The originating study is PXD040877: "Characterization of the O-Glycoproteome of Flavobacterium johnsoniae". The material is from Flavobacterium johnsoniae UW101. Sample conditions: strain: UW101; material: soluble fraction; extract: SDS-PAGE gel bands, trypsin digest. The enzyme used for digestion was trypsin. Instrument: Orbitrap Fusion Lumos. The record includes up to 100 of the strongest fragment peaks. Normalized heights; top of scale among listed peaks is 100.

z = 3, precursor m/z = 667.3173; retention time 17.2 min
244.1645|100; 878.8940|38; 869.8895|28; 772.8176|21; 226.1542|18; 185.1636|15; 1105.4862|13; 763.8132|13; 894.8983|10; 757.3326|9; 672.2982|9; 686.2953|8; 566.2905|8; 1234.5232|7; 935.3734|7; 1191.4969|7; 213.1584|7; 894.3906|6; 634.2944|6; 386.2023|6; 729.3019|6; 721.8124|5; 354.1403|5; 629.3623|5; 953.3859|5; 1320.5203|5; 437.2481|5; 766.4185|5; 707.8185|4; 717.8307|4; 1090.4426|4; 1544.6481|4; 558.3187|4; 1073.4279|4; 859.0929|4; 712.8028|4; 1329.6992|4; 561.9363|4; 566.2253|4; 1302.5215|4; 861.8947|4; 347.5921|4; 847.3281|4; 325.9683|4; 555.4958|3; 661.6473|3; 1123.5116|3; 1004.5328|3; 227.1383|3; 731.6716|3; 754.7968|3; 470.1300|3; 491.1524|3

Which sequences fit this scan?
#1 VISHETHGEDEHAAKDPK [99%]

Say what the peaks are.
y2+	244.1645
b16++	878.8940
b16-H2O++	869.8895
y2-H2O+	226.1542
a2+	185.1636
b10+	1105.4862
y16++ isotope	894.8983
b14++	757.3326
b12++	686.2953
b5+	566.2905
b11+	1234.5232
b2+	213.1584
y16++	894.3906
y17+++	634.2944
internal AAKD	386.2023
b13++	721.8124
internal SHE	354.1403
y6+	629.3623
b4+	437.2481
y7+	766.4185
y13++	717.8307
y5+	558.3187
b13-H2O++	712.8028
parent-NH3+++	661.6473
y2-NH3+	227.1383